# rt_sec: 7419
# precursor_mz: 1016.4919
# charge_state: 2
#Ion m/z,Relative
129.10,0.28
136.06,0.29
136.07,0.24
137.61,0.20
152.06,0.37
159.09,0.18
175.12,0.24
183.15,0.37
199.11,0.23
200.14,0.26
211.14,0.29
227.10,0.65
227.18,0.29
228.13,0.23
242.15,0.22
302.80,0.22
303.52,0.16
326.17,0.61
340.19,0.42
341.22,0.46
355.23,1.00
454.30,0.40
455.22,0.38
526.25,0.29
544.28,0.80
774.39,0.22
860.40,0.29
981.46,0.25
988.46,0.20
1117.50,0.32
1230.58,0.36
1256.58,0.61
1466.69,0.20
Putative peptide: LPEVEAYIEQGC[Carbamidomethyl]VPGGTGR
Estimated confidence: high, 90%
Could also be: -
Chemical formula: C87H138N24O30S; Monoisotopic mass: 2030.9731 Da; Error: -1.9 ppm; Explained intensity: 42%; Bond coverage: 8 of 18; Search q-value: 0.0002; Source protein: Selenide, water dikinase (selD, B4EXT0); Organism: Proteus mirabilis; Neutral mass: 2030.969 Da
Labelled peaks:
136.07 → imm Y
175.12 → y1+
183.15 → a2+
211.14 → b2+
326.17 → internal-PEV
340.19 → b3+
455.22 → internal-PEVE
526.25 → internal-PEVEA
544.28 → y6+
860.40 → y9+
988.46 → y10+
1117.50 → y11+
1230.58 → y12+

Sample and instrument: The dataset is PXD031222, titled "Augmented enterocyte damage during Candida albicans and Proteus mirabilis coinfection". Organisms in this study: Candida albicans and Proteus mirabilis HI4320. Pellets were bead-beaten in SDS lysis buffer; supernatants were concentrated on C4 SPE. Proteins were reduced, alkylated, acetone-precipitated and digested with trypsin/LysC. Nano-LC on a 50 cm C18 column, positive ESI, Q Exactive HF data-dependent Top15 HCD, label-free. Conditions of this sample: strain: HI4320; medium: KBM cell culture medium; treatment: none (unconditioned medium); time: 5 h. The enzyme used for digestion was trypsin. For these measurements the instrument was Q Exactive HF.